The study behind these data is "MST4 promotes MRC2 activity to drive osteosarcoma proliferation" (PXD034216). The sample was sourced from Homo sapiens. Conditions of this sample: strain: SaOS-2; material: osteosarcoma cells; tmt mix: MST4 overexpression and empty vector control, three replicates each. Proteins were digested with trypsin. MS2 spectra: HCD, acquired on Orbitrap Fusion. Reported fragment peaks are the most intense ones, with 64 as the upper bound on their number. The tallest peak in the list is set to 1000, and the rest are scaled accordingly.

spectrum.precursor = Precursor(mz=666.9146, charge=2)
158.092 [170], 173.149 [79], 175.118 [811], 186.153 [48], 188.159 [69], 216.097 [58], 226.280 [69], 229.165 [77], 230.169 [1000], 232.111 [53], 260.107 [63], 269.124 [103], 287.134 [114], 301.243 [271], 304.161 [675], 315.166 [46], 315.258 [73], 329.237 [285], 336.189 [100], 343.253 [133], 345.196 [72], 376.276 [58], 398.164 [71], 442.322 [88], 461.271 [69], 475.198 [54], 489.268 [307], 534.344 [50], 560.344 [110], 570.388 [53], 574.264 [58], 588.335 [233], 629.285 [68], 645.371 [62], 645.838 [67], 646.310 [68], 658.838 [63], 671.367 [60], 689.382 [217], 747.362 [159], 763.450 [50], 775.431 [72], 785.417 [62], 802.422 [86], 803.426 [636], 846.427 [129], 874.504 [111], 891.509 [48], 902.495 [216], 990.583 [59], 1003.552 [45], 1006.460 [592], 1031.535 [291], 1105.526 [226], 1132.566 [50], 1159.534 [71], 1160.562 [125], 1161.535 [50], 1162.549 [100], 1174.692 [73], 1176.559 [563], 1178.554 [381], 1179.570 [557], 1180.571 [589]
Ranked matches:
  [+229.1629]-LVQTQGTK[+229.1629], probable
Mods: a TMT 6/10/11-plex tag on the N-terminus and a TMT 6/10/11-plex tag on K8; Calculated monoisotopic mass: 1331.8178 Da; Backbone bonds with an ion: 5 of 7; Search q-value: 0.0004; Protein: Probable helicase with zinc finger domain (HELZ, P42694); Organism: Homo sapiens; Precursor neutral mass: 1331.815 Da; Order taken from the database: T4-Q5, G6-T7
What each peak is:
158.092 [170] "?", 173.149 [79] "?", 175.118 [811] "?", 186.153 [48] "?", 188.159 [69] "?", 216.097 [58] "?", 226.280 [69] "?", 229.165 [77] "?", 230.169 [1000] "cleaved tag", 232.111 [53] "?", 260.107 [63] "?", 269.124 [103] "?", 287.134 [114] "?", 301.243 [271] "?", 304.161 [675] "?", 315.166 [46] "?", 315.258 [73] "a1", 329.237 [285] "?", 336.189 [100] "?", 343.253 [133] "b1", 345.196 [72] "?", 376.276 [58] "y1", 398.164 [71] "?", 442.322 [88] "b2", 461.271 [69] "?", 475.198 [54] "?", 489.268 [307] "?", 534.344 [50] "y3", 560.344 [110] "?", 570.388 [53] "b3", 574.264 [58] "?", 588.335 [233] "?", 629.285 [68] "?", 645.371 [62] "y4-17", 645.838 [67] "?", 646.310 [68] "?", 658.838 [63] "?", 671.367 [60] "?", 689.382 [217] "?", 747.362 [159] "?", 763.450 [50] "y5", 775.431 [72] "?", 785.417 [62] "?", 802.422 [86] "?", 803.426 [636] "?", 846.427 [129] "?", 874.504 [111] "?", 891.509 [48] "y6", 902.495 [216] "?", 990.583 [59] "y7", 1003.552 [45] "?", 1006.460 [592] "?", 1031.535 [291] "?", 1105.526 [226] "?", 1132.566 [50] "?", 1159.534 [71] "?", 1160.562 [125] "?", 1161.535 [50] "?", 1162.549 [100] "?", 1174.692 [73] "?", 1176.559 [563] "?", 1178.554 [381] "?", 1179.570 [557] "?", 1180.571 [589] "?"